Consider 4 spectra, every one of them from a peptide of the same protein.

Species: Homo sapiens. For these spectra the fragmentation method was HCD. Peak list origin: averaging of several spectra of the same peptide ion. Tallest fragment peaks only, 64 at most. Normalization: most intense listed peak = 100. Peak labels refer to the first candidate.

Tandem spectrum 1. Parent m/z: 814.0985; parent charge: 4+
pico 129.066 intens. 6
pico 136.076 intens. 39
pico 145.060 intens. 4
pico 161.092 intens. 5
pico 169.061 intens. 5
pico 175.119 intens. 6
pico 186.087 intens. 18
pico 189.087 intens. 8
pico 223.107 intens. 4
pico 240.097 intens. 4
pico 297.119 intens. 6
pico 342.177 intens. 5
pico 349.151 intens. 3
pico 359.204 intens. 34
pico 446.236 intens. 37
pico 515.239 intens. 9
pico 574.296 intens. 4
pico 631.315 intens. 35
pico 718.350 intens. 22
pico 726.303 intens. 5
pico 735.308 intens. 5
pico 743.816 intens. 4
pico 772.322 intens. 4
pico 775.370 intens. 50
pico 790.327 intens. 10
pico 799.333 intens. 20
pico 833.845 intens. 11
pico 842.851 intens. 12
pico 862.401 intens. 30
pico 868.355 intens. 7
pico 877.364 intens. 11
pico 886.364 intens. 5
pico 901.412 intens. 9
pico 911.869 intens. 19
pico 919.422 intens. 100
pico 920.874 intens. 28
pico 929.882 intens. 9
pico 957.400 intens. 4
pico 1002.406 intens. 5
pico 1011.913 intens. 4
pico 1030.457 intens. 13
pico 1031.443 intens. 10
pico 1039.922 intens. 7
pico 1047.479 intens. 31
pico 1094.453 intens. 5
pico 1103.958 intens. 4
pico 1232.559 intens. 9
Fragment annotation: 175.119 y1 +R; 359.204 y3 +PS; 446.236 y4 +S; 574.296 y5 +Q; 631.315 y6 +G; 718.350 y7 +S; 775.370 y8 +G; 862.401 y9 +S; 919.422 y10 +G; 1047.479 y11 +Q; 1232.559 y13 +GQ; 189.087 b2 +ST; 772.322 b8; 957.400 b10 +GQ; 1094.453 b11 +H; 735.308 b16^2; 799.333 b17^2 +Q; 842.851 b18^2 +S; 886.364 b19^2 +S; 929.882 b20^2 +S; 1039.922 b22^2 +YG; 1103.958 b23^2 +Q; 342.177 y3-NH3; 901.412 y10-H2O; 1030.457 y11-NH3; 515.239 y11-H2O^2; 726.303 b16-H2O^2; 790.327 b17-H2O^2; 833.845 b18-H2O^2; 877.364 b19-H2O^2; 920.874 b20-H2O^2; 1002.406 b21-H2O^2; 161.092 a2; 145.060 internal GS; 186.087 internal GQ; 349.151 internal YGQ; 136.076 immonium Y; 1031.443 y11-NH3+i
Candidate sequences:
* STGQSSSHGQHGSGSSQSSSYGQQGSGSGQSPSR (secure)

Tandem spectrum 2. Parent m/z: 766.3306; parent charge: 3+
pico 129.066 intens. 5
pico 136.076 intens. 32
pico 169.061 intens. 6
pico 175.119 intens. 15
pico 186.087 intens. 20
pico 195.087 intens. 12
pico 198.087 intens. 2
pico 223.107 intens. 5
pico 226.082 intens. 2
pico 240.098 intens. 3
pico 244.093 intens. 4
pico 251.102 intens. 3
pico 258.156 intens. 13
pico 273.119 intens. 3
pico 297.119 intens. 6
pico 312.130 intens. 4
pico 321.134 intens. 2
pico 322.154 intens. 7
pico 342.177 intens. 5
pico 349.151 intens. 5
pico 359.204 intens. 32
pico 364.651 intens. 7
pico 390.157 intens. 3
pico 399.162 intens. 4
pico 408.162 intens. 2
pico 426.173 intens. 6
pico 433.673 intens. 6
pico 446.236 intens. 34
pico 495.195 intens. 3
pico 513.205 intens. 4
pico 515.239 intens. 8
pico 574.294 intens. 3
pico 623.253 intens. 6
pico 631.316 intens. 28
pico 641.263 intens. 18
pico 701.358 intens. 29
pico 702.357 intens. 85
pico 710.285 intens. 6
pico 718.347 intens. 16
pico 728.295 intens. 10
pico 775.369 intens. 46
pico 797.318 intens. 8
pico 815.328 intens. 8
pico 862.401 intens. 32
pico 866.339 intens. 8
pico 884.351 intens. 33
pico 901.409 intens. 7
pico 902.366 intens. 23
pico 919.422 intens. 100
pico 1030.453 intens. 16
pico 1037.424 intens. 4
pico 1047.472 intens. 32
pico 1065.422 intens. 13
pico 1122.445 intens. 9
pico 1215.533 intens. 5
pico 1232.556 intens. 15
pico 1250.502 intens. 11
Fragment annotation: 175.119 y1 +R; 359.204 y3 +PS; 446.236 y4 +S; 574.294 y5 +Q; 631.316 y6 +G; 718.347 y7 +S; 775.369 y8 +G; 862.401 y9 +S; 919.422 y10 +G; 1047.472 y11 +Q; 1232.556 y13 +GQ; 195.087 b2 +HG; 426.173 b5 +SGS; 513.205 b6 +S; 641.263 b7 +Q; 321.134 b7^2; 728.295 b8 +S; 364.651 b8^2; 815.328 b9 +S; 902.366 b10 +S; 1065.422 b11 +Y; 1122.445 b12 +G; 1250.502 b13 +Q; 342.177 y3-NH3; 901.409 y10-H2O; 1030.453 y11-NH3; 515.239 y11-H2O^2; 1215.533 y13-NH3; 495.195 b6-H2O; 623.253 b7-H2O; 312.130 b7-H2O^2; 710.285 b8-H2O; 797.318 b9-H2O; 399.162 b9-H2O^2; 884.351 b10-H2O; 1037.424 a11; 186.087 internal GQ; 223.107 internal SY-CO; 251.102 internal SY; 273.119 internal QGS; 349.151 internal YGQ; 390.157 internal SSQS; 136.076 immonium Y
Candidate sequences:
* HGSGSSQSSSYGQQGSGSGQSPSR (secure)

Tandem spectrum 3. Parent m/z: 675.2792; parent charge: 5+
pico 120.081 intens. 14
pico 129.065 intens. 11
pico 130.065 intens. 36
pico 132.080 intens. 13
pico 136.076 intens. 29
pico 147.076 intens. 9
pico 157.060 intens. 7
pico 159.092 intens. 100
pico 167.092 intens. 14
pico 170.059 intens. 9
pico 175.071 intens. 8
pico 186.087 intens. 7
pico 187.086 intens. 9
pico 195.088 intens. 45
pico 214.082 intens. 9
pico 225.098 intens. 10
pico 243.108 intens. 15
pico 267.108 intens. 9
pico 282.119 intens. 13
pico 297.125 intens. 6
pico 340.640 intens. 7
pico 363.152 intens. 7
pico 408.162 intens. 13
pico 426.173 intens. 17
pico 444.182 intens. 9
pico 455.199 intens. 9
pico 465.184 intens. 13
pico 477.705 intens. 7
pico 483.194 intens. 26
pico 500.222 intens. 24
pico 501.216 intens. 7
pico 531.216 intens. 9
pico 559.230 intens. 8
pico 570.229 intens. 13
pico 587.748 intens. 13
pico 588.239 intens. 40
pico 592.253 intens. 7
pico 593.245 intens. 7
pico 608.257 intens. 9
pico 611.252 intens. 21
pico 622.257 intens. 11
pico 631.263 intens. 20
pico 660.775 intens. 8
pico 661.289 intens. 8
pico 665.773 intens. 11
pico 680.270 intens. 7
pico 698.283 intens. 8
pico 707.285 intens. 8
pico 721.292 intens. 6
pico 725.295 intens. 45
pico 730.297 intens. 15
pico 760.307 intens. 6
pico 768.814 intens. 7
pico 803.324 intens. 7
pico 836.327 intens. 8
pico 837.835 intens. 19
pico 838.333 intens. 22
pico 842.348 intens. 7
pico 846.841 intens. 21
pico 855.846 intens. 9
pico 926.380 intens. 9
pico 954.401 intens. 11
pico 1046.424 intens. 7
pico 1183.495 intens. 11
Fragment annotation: 243.108 y2 +HS; 444.182 y5 +GSG; 531.216 y6 +S; 588.239 y7 +G; 725.295 y8 +H; 363.152 y8^2; 954.401 y10 +TQ; 477.705 y10^2; 559.230 y11^2 +Y; 587.748 y12^2 +G; 631.263 y13^2 +S; 195.088 b2 +HG; 282.119 b3 +S; 426.173 b5 +GS; 483.194 b6 +G; 611.252 b7 +Q; 698.283 b8 +S; 842.348 b10 +SG; 1046.424 b12 +FG; 1183.495 b13 +H; 592.253 b13^2; 660.775 b14^2 +H; 768.814 b16^2 +ES; 855.846 b18^2 +SS; 225.098 y2-H2O; 570.229 y7-H2O; 707.285 y8-H2O; 836.327 y9-NH3; 622.257 y13-H2O^2; 665.773 y14-H2O^2; 730.297 y15-NH3^2; 408.162 b5-H2O; 465.184 b6-H2O; 593.245 b7-H2O; 297.125 b7-H2O^2; 680.270 b8-H2O; 340.640 b8-H2O^2; 760.307 b16-NH3^2; 803.324 b17-H2O^2; 846.841 b18-H2O^2; 167.092 a2; 455.199 a6; 147.076 internal SS-CO; 157.060 internal SS-H2O; 175.071 internal SS; 186.087 internal GQ; 267.108 internal HE; 120.081 immonium F; 136.076 immonium Y; 159.092 immonium W; 661.289 b14^2+i
Candidate sequences:
* HGSGSGQSSGFGHHESSSWQSSGYTQHGSGSGHS (secure)

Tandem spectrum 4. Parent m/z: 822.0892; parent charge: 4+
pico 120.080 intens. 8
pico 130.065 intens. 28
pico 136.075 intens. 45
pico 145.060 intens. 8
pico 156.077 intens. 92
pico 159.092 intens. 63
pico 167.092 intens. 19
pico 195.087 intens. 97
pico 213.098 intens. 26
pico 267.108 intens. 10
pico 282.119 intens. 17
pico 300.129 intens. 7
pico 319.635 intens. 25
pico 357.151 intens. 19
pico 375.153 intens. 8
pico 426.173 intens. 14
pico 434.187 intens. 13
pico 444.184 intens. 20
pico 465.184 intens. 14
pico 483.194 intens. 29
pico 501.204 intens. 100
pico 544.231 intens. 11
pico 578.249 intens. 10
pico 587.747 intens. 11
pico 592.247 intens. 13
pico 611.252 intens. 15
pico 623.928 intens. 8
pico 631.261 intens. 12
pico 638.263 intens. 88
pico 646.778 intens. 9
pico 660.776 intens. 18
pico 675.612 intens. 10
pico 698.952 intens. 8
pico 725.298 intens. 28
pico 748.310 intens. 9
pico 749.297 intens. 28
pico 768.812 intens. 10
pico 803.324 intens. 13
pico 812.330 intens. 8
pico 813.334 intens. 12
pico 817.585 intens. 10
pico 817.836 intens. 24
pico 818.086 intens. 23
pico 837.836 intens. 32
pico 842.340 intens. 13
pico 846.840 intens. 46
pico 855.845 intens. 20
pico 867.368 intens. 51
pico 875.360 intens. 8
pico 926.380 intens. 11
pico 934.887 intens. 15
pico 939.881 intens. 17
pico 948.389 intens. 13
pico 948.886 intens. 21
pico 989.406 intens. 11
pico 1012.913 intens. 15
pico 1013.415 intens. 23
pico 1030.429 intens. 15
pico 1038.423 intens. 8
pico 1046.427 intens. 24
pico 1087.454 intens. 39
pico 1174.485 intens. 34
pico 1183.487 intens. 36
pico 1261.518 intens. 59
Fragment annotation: 156.077 y1 +H; 213.098 y2 +G; 300.129 y3 +S; 357.151 y4 +G; 444.184 y5 +S; 501.204 y6 +G; 638.263 y7 +H; 319.635 y7^2; 867.368 y9 +TQ; 434.187 y9^2; 1030.429 y10 +Y; 1087.454 y11 +G; 544.231 y11^2; 1174.485 y12 +S; 587.747 y12^2; 1261.518 y13 +S; 631.261 y13^2; 875.360 y17^2; 195.087 b2 +HG; 282.119 b3 +S; 426.173 b5 +GS; 483.194 b6 +G; 611.252 b7 +Q; 842.340 b10 +SSG; 989.406 b11 +F; 1046.427 b12 +G; 1183.487 b13 +H; 592.247 b13^2; 660.776 b14^2 +H; 725.298 b15^2 +E; 768.812 b16^2 +S; 812.330 b17^2 +S; 855.845 b18^2 +S; 948.886 b19^2 +W; 1012.913 b20^2 +Q; 675.612 b20^3; 748.310 y8-H2O; 749.297 y8-NH3; 375.153 y8-NH3^2; 1013.415 y10-NH3; 465.184 b6-H2O; 803.324 b17-H2O^2; 846.840 b18-H2O^2; 939.881 b19-H2O^2; 167.092 a2; 817.585 prec-H2O^4; 817.836 prec-NH3^4; 145.060 internal GS; 267.108 internal HE; 120.080 immonium F; 136.075 immonium Y; 159.092 immonium W; 818.086 prec-NH3^4+i
Candidate sequences:
* HGSGSGQSSGFGHHESSSWQSSGYTQHGSGSGH (secure)

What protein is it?
Hornerin (HRNR, Q86YZ3).